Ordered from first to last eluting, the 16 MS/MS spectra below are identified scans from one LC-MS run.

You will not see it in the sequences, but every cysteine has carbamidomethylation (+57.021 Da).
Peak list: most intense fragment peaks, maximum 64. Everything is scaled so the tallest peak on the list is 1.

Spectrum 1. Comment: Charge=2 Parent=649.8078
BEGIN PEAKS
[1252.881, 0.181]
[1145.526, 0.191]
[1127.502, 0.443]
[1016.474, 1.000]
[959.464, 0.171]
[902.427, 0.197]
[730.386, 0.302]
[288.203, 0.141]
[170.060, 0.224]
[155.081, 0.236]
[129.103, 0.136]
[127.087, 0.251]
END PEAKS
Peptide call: GPQGGGDAENLQR
Confidence: highly likely, 90%
Backbone bonds with an ion: 5 of 12
Marked peaks:
| m/z | ion |
|---|---|
| 127.087 | a2 |
| 155.081 | b2 |
| 730.386 | y6 |
| 902.427 | y8 |
| 959.464 | y9 |
| 1016.474 | y10 |
| 1127.502 | y11-NH3 |

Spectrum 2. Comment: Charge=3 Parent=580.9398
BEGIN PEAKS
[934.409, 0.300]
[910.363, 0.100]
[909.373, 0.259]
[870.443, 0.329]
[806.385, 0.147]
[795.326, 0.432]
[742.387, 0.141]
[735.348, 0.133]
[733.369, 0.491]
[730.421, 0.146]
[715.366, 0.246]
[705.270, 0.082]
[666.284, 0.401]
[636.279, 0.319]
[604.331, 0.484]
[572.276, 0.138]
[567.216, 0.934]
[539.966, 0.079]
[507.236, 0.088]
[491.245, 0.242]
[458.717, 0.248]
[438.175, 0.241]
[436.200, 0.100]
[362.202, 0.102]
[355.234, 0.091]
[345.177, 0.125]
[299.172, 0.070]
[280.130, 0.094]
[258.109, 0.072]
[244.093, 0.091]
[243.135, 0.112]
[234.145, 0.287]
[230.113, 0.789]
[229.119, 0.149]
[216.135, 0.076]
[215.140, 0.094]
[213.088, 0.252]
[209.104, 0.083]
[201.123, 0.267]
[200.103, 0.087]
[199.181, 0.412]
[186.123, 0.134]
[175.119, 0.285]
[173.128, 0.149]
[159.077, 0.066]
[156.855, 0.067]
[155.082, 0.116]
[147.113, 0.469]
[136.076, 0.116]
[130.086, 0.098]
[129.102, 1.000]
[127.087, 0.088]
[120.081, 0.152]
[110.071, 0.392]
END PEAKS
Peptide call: HADNEVENVELEQSK
Confidence: almost certain, 99%
Backbone bonds with an ion: 12 of 14
Marked peaks:
| m/z | ion |
|---|---|
| 110.071 | immonium H |
| 129.102 | y1-H2O |
| 130.086 | y1-NH3 |
| 147.113 | y1 |
| 201.123 | int(EV-CO) |
| 209.104 | b2 |
| 215.140 | int(EL-CO) |
| 216.135 | y2-H2O |
| 229.119 | int(EV) |
| 230.113 | int(EQ-CO) |
| 234.145 | y2 |
| 243.135 | int(EL) |
| 244.093 | int(NE) |
| 258.109 | int(EQ) |
| 345.177 | y3-NH3 |
| 362.202 | y3 |
| 438.175 | b4 |
| 491.245 | y4 |
| 567.216 | b5 |
| 604.331 | y5 |
| 666.284 | b6 |
| 715.366 | y6-H2O |
| 733.369 | y6 |
| 795.326 | b7 |
| 909.373 | b8 |

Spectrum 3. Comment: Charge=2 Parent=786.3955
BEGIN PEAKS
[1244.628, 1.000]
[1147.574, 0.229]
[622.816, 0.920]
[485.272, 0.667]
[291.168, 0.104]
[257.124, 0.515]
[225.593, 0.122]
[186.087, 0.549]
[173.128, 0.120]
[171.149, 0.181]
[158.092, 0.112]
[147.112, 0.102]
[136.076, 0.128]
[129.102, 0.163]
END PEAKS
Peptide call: NAAAPPYSNGNAPSLK
Confidence: highly likely, 90%
Backbone bonds with an ion: 5 of 15
Marked peaks:
| m/z | ion |
|---|---|
| 129.102 | y1-H2O |
| 136.076 | immonium Y |
| 147.112 | y1 |
| 158.092 | a2 |
| 186.087 | b2 |
| 257.124 | b3 |
| 622.816 | y12²⁺ |
| 1147.574 | y11 |
| 1244.628 | y12 |

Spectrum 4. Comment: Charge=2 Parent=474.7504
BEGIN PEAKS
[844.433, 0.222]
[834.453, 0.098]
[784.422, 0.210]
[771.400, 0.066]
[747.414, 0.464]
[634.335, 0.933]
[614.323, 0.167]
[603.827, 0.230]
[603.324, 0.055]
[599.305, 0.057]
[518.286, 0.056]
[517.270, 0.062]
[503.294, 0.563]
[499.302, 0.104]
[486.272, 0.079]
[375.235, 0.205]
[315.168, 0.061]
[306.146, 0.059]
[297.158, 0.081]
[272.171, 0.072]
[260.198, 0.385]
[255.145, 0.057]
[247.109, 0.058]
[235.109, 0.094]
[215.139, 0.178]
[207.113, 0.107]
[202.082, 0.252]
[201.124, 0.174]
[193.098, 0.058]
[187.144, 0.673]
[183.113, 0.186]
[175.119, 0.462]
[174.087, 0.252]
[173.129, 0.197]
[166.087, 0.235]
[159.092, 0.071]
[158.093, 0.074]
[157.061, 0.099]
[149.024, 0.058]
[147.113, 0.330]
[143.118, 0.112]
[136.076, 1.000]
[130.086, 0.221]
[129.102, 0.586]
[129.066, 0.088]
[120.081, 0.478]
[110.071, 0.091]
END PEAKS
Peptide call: NSLMQSLR
Confidence: almost certain, 99%
Backbone bonds with an ion: 6 of 7
Marked peaks:
| m/z | ion |
|---|---|
| 158.093 | y1-NH3 |
| 174.087 | a2 |
| 175.119 | y1 |
| 202.082 | b2 |
| 297.158 | b3-H2O |
| 315.168 | b3 |
| 375.235 | y3 |
| 486.272 | y4-NH3 |
| 503.294 | y4 |
| 634.335 | y5 |
| 747.414 | y6 |
| 834.453 | y7 |

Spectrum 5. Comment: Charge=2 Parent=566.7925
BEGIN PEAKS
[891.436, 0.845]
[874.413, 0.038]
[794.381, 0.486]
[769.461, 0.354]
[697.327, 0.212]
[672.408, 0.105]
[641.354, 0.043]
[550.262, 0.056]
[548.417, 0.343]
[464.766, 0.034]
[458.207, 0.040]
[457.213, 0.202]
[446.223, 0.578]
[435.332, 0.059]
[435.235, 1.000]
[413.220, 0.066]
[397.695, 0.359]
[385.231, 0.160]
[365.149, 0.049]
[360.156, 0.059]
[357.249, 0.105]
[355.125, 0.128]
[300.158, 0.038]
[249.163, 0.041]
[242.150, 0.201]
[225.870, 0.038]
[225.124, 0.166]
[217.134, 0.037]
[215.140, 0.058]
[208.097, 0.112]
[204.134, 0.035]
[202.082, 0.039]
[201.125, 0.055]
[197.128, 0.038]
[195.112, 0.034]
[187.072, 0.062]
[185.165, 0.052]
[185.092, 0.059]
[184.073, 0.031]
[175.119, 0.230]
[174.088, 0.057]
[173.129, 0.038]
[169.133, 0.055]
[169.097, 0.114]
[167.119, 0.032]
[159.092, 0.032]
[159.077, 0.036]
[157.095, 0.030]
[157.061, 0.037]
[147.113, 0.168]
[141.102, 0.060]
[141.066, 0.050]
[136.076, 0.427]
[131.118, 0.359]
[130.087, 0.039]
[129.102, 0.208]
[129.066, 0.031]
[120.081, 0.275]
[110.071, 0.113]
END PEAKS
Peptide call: LQPPFDPYR
Confidence: almost certain, 99%
Backbone bonds with an ion: 6 of 8
Marked peaks:
| m/z | ion |
|---|---|
| 120.081 | immonium F |
| 136.076 | immonium Y |
| 167.119 | int(PP-CO) |
| 175.119 | y1 |
| 195.112 | int(PP) |
| 225.124 | b2-NH3 |
| 242.150 | b2 |
| 360.156 | int(PFD) |
| 397.695 | y6²⁺ |
| 435.235 | y3 |
| 446.223 | y7²⁺ |
| 550.262 | y4 |
| 697.327 | y5 |
| 794.381 | y6 |
| 874.413 | y7-NH3 |
| 891.436 | y7 |

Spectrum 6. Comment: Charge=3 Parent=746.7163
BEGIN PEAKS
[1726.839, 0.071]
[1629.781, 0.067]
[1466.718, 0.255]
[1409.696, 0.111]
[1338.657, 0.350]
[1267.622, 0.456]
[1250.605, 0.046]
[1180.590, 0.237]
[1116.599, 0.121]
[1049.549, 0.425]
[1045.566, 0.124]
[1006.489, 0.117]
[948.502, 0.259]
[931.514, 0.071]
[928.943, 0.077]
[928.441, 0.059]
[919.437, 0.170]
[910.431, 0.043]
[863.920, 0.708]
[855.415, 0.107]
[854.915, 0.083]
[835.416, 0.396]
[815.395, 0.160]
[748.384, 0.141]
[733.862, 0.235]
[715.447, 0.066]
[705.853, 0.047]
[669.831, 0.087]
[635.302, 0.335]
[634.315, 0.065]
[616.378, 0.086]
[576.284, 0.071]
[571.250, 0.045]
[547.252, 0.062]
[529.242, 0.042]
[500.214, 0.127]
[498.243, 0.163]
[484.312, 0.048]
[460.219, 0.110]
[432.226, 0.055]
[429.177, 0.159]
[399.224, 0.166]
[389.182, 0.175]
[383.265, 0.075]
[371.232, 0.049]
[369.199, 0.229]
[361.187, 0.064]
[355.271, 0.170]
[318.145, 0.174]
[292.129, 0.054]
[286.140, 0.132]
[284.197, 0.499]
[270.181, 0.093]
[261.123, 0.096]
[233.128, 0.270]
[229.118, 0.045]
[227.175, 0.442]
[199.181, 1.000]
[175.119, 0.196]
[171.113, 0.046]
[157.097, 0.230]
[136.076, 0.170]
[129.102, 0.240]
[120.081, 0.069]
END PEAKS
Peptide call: IIGVEPYGAASMTLSLHEGHR
Confidence: almost certain, 99%
Backbone bonds with an ion: 18 of 20
Marked peaks:
| m/z | ion |
|---|---|
| 129.102 | int(GV-CO) |
| 136.076 | immonium Y |
| 157.097 | int(GV) |
| 171.113 | int(IG) |
| 175.119 | y1 |
| 199.181 | a2 |
| 227.175 | b2 |
| 229.118 | int(VE) |
| 233.128 | int(PY-CO) |
| 261.123 | int(PY) |
| 270.181 | int(IGV) |
| 284.197 | b3 |
| 286.140 | int(GVE) |
| 292.129 | int(YGA) |
| 318.145 | int(PYG) |
| 355.271 | a4 |
| 369.199 | y3 |
| 383.265 | b4 |
| 389.182 | int(PYGA) |
| 399.224 | int(IGVE) |
| 460.219 | int(PYGAA) |
| 498.243 | y4 |
| 547.252 | int(PYGAAS) |
| 634.315 | y11²⁺ |
| 635.302 | y5 |
| 669.831 | y12²⁺ |
| 733.862 | y14²⁺ |
| 748.384 | y6 |
| 815.395 | y15²⁺ |
| 835.416 | y7 |
| 854.915 | y16-H2O²⁺ |
| 855.415 | y16-NH3²⁺ |
| 863.920 | y16²⁺ |
| 919.437 | y17-H2O²⁺ |
| 928.441 | y17²⁺ |
| 928.943 | y17²⁺ M+1 |
| 948.502 | y8 |
| 1006.489 | y19²⁺ |
| 1049.549 | y9 |
| 1180.590 | y10 |
| 1250.605 | y11-NH3 |
| 1267.622 | y11 |
| 1338.657 | y12 |
| 1409.696 | y13 |
| 1466.718 | y14 |
| 1629.781 | y15 |
| 1726.839 | y16 |
Probably mixed in: FTQANSEVSALLGR, 2+, precursor 746.89. Ions: y6 616.378, y7 715.447, y10 1045.566, y11 1116.599

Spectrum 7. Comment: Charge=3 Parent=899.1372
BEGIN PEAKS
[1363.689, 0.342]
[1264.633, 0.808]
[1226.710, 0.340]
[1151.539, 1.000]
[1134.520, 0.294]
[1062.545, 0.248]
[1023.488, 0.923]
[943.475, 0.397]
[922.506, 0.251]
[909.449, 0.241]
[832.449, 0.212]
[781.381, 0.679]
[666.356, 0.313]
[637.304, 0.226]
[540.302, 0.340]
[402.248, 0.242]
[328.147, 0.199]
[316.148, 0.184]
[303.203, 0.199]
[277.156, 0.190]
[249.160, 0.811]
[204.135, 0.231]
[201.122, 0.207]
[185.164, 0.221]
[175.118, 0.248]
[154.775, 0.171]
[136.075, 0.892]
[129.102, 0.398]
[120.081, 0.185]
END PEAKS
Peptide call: YIPETLVSTSQIVLQNQDTYNLR
Confidence: highly likely, 90%
Backbone bonds with an ion: 10 of 22
Marked peaks:
| m/z | ion |
|---|---|
| 136.075 | immonium Y |
| 175.118 | y1 |
| 249.160 | a2 |
| 277.156 | b2 |
| 402.248 | y3 |
| 540.302 | int(PETLV) |
| 666.356 | y5 |
| 781.381 | y6 |
| 909.449 | y7 |
| 1023.488 | y8 |
| 1134.520 | y9-NH3 |
| 1151.539 | y9 |
| 1264.633 | y10 |
| 1363.689 | y11 |

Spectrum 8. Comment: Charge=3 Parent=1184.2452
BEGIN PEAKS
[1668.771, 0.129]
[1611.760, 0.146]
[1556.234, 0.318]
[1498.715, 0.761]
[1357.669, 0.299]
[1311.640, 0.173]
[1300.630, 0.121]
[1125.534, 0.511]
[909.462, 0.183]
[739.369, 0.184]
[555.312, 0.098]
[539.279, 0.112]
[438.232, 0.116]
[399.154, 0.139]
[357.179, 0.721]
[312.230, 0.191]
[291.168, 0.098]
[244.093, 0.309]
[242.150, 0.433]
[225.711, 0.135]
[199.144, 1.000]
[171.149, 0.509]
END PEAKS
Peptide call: VVIQDPADDSVDSLAEKTENLSVSEGLEATFSGK
Confidence: highly likely, 90%
Backbone bonds with an ion: 11 of 33
Marked peaks:
| m/z | ion |
|---|---|
| 171.149 | a2 |
| 199.144 | b2 |
| 242.150 | int(IQ) |
| 244.093 | int(QD) |
| 291.168 | y3 |
| 312.230 | b3 |
| 357.179 | int(IQD) |
| 399.154 | int(DPAD) |
| 438.232 | y4 |
| 539.279 | y5 |
| 555.312 | b5 |
| 739.369 | y7 |
| 909.462 | y9 |
| 1125.534 | y11 |
| 1311.640 | y13 |
| 1498.715 | y29²⁺ |
| 1556.234 | y30²⁺ |
| 1611.760 | y31-NH3²⁺ |

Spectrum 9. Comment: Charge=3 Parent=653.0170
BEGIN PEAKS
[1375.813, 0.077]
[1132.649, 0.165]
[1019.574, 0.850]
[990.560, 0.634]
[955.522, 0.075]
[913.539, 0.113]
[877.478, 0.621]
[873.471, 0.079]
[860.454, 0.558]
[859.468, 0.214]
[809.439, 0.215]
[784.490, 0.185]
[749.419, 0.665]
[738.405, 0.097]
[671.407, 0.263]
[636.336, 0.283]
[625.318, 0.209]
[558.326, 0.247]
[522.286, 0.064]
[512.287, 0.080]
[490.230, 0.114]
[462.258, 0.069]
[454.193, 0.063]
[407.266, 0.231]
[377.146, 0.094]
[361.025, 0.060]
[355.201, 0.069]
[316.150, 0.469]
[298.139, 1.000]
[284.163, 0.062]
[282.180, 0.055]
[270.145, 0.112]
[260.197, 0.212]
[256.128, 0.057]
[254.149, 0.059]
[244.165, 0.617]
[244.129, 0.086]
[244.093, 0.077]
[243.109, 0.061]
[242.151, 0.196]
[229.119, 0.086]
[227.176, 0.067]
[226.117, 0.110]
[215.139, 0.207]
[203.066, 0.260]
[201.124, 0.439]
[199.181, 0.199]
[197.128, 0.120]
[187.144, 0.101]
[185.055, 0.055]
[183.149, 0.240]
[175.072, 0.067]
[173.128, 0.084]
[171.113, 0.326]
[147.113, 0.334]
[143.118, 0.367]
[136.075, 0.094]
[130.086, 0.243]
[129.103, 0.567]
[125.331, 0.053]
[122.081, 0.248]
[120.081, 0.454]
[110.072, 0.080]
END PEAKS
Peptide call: AVVGNAFAGADAELINSLPK
Confidence: highly likely, 90%
Backbone bonds with an ion: 8 of 19
Marked peaks:
| m/z | ion |
|---|---|
| 120.081 | immonium F |
| 129.103 | y1-H2O |
| 130.086 | y1-NH3 |
| 143.118 | a2 |
| 147.113 | y1 |
| 171.113 | b2 |
| 243.109 | int(GNA) |
| 244.093 | int(GAD) |
| 244.165 | y2 |
| 512.287 | b6 |
| 558.326 | y5 |
| 671.407 | y6 |
| 784.490 | y7 |
| 913.539 | y8 |

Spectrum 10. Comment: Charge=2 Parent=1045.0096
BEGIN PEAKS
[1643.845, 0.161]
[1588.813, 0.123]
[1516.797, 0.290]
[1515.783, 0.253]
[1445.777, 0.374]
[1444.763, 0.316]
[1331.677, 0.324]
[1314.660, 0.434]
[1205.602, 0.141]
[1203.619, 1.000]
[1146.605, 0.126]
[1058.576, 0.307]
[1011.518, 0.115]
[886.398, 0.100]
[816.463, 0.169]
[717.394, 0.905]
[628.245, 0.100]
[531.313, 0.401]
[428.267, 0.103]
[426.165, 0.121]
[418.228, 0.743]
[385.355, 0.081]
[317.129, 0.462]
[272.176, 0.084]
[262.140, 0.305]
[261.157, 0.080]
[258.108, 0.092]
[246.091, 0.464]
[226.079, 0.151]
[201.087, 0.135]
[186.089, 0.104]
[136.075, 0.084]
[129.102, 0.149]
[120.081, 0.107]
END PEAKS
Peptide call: MNAEGAALQGSGWVWLGVDK
Confidence: almost certain, 99%
Backbone bonds with an ion: 13 of 19
Marked peaks:
| m/z | ion |
|---|---|
| 129.102 | y1-H2O |
| 186.089 | int(NA) |
| 201.087 | int(AE) |
| 246.091 | b2 |
| 258.108 | int(AEG) |
| 262.140 | y2 |
| 317.129 | b3 |
| 418.228 | y4 |
| 531.313 | y5 |
| 628.245 | b7-NH3 |
| 717.394 | y6 |
| 816.463 | y7 |
| 1146.605 | y10 |
| 1203.619 | y11 |
| 1314.660 | y12-NH3 |
| 1331.677 | y12 |
| 1444.763 | y13 |
| 1445.777 | y13 M+1 |
| 1515.783 | y14 |
| 1516.797 | y14 M+1 |
| 1643.845 | y16 |

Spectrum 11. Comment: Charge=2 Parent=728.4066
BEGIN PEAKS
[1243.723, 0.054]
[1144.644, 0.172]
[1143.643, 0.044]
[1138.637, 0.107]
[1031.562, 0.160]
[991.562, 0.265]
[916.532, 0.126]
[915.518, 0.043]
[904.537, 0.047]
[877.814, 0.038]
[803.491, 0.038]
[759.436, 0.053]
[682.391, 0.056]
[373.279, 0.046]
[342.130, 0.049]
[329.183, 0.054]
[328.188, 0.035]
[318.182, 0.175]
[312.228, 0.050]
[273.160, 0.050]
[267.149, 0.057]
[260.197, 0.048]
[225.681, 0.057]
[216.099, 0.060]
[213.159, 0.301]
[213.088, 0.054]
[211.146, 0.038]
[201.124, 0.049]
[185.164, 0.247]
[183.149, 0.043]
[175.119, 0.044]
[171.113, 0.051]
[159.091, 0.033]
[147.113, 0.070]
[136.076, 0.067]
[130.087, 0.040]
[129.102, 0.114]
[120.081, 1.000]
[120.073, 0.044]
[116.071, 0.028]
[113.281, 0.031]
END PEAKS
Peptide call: IGFFSTESTLILK
Confidence: almost certain, 99%
Backbone bonds with an ion: 8 of 12
Marked peaks:
| m/z | ion |
|---|---|
| 120.081 | immonium F |
| 129.102 | y1-H2O |
| 130.087 | y1-NH3 |
| 147.113 | y1 |
| 171.113 | b2 |
| 260.197 | y2 |
| 318.182 | b3 |
| 373.279 | y3 |
| 803.491 | y7 |
| 904.537 | y8 |
| 991.562 | y9 |
| 1138.637 | y10 |

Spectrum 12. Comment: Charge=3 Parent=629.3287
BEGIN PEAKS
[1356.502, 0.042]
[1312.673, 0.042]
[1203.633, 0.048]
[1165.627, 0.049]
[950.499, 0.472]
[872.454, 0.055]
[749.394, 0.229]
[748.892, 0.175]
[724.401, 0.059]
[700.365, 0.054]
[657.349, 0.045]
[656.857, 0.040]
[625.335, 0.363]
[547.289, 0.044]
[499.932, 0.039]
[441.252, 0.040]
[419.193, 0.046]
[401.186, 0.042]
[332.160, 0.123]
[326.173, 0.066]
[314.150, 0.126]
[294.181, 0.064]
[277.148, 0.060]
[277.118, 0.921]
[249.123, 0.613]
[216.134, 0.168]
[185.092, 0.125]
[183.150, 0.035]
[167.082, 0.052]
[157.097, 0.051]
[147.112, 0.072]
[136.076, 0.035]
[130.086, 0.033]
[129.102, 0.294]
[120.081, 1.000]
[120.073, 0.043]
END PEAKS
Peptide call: FEIPSFSKPEVPSFFK
Confidence: almost certain, 99%
Backbone bonds with an ion: 11 of 15
Marked peaks:
| m/z | ion |
|---|---|
| 120.081 | immonium F |
| 129.102 | y1-H2O |
| 130.086 | y1-NH3 |
| 147.112 | y1 |
| 157.097 | int(PS-CO) |
| 167.082 | int(PS-H2O) |
| 185.092 | int(PS) |
| 216.134 | int(SK) |
| 249.123 | a2 |
| 277.118 | b2 |
| 294.181 | y2 |
| 314.150 | int(PSF-H2O) |
| 326.173 | int(PEV) |
| 332.160 | int(PSF) |
| 419.193 | int(PSFS) |
| 441.252 | y3 |
| 547.289 | int(PSFSK) |
| 625.335 | y5 |
| 656.857 | y11²⁺ |
| 700.365 | y12²⁺ |
| 724.401 | y6 |
| 748.892 | y13²⁺ |
| 749.394 | y13²⁺ M+1 |
| 950.499 | y8 |
| 1165.627 | y10 |

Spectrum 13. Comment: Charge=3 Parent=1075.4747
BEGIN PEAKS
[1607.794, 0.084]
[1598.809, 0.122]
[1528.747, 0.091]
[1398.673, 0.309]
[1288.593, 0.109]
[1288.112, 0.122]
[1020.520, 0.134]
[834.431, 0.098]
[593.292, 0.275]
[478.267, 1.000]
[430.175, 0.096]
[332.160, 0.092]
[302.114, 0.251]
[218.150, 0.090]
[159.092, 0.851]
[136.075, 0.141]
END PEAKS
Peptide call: GAWDGYSDCSDADLIAEHQIWAAVDPYAK
Confidence: highly likely, 90%
Backbone bonds with an ion: 8 of 28
Marked peaks:
| m/z | ion |
|---|---|
| 136.075 | immonium Y |
| 159.092 | immonium W |
| 218.150 | y2 |
| 302.114 | int(WD) |
| 332.160 | int(PYA) |
| 430.175 | b4 |
| 478.267 | y4 |
| 593.292 | y5 |
| 834.431 | y8 |
| 1020.520 | y9 |
| 1288.112 | y23²⁺ |
| 1598.809 | y14 |

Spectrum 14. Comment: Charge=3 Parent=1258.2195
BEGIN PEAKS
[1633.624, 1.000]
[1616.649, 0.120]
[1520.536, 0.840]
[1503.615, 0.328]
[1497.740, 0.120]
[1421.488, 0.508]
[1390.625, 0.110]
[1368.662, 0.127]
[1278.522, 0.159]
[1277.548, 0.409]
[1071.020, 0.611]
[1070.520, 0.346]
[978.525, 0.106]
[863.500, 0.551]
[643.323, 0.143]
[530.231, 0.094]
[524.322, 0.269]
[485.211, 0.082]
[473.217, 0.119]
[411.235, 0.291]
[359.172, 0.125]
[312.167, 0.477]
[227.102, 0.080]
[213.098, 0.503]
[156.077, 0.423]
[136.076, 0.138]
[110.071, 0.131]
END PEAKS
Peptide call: GDDSDAHDSDENYVLPGGFNGIEDQFDPEIIVVGH
Confidence: highly likely, 90%
Backbone bonds with an ion: 9 of 34
Marked peaks:
| m/z | ion |
|---|---|
| 110.071 | immonium H |
| 136.076 | immonium Y |
| 156.077 | y1 |
| 213.098 | y2 |
| 227.102 | int(PE) |
| 312.167 | y3 |
| 359.172 | int(PGGF) |
| 411.235 | y4 |
| 473.217 | int(PGGFN) |
| 524.322 | y5 |
| 863.500 | y8 |
| 978.525 | y9 |
| 1070.520 | y20²⁺ |
| 1071.020 | y20²⁺ M+1 |
| 1520.536 | b14 |
| 1616.649 | b30-NH3²⁺ |
| 1633.624 | b15 |

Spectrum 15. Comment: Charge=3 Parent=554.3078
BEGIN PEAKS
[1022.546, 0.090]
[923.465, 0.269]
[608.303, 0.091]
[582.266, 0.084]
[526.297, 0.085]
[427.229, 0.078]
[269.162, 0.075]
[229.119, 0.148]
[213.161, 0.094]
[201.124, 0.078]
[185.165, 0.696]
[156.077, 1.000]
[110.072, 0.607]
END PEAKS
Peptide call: VLDLIEHMALVASIH
Confidence: highly likely, 90%
Backbone bonds with an ion: 6 of 14
Marked peaks:
| m/z | ion |
|---|---|
| 110.072 | immonium H |
| 156.077 | y1 |
| 185.165 | a2 |
| 201.124 | int(SI) |
| 213.161 | b2 |
| 229.119 | int(LD) |
| 269.162 | y2 |
| 427.229 | y4 |
| 526.297 | y5 |
| 1022.546 | b9 |

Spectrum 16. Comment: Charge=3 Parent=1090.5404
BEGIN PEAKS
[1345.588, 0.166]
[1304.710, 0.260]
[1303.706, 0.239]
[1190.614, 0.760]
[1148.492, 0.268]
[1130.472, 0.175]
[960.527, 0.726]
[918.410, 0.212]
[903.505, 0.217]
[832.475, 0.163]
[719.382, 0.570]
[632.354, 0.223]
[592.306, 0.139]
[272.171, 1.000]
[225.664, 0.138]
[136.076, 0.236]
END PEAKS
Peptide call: DSSGEIHAYTSPVSSYATLLTEGALSFNVPR
Confidence: highly likely, 90%
Backbone bonds with an ion: 9 of 30
Marked peaks:
| m/z | ion |
|---|---|
| 136.076 | immonium Y |
| 272.171 | y2 |
| 632.354 | y5 |
| 719.382 | y6 |
| 832.475 | y7 |
| 903.505 | y8 |
| 918.410 | b18-H2O²⁺ |
| 960.527 | y9 |
| 1130.472 | b11-H2O |
| 1148.492 | b11 |
| 1190.614 | y11 |
| 1303.706 | y12 |
| 1304.710 | y12 M+1 |

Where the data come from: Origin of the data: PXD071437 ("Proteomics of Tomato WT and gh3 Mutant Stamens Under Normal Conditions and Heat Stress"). The sample derives from Solanum lycopersicum. The sample: strain: Micro-Tom; material: stamens from 10 mm floral buds. Cleavage enzyme: trypsin. Spectrometer: Q Exactive.